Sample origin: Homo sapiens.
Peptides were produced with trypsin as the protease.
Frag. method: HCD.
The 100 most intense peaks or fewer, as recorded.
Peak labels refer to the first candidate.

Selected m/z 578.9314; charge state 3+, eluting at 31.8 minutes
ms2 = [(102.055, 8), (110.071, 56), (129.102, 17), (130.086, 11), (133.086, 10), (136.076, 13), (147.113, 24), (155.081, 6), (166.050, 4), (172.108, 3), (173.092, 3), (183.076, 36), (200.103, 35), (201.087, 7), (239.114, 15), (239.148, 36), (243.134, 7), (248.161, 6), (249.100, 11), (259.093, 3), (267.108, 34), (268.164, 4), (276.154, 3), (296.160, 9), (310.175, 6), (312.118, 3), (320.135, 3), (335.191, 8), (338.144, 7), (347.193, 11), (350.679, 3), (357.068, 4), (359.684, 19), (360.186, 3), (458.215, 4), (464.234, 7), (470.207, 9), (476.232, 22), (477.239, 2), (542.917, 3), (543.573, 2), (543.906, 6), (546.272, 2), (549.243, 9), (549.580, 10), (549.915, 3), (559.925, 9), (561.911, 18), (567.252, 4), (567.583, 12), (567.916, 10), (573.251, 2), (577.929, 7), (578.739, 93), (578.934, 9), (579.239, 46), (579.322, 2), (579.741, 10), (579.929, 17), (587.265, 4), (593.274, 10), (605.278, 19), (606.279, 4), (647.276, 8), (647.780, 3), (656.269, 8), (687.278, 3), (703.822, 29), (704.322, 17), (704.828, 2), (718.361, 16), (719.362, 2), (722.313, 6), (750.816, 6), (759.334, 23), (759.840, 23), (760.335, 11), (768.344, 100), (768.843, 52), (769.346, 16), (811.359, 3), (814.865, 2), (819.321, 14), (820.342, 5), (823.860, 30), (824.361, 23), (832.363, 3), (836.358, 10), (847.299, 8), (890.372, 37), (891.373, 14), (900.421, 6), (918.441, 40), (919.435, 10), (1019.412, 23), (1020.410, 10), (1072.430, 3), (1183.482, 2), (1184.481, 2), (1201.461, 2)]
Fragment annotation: y1 +K 147.113; y2 +T 248.161; y3 +S 335.191; y4 +E 464.234; y5 +E 593.274; y6 +E 722.313; y7 +N 836.358; y11^2+ 647.276; y12^2+ +L 703.822; y13^2+ +E 768.344; y14^2+ +Q 832.363; b2 +AQ 200.103; y1-H2O 129.102; y1-NH3 130.086; y13-H2O^2+ 759.334; y14-NH3^2+ 823.860; b2-NH3 183.076; b3-NH3 312.118; a2 172.108; p-NH3^3+ 573.251; imm. E 102.055; y11^2+ 13C 647.780; y12^2+ 13C 704.322; y12^2+ 13C2 704.828; y13-H2O^2+ 13C 759.840; y13-H2O^2+ 13C2 760.335; y13^2+ 13C 768.843; y13^2+ 13C2 769.346; y14-NH3^2+ 13C 824.361
Shortlist:
1) AQELRDGENEEESTK 0.99
Modifications: none
Precursor error: +1.1 ppm
Explained intensity: 39%
From protein: Zinc finger and BTB domain-containing protein 43 (ZBTB43, O43298)
Protein positions: 168-182
Neutral mass: 1733.772 Da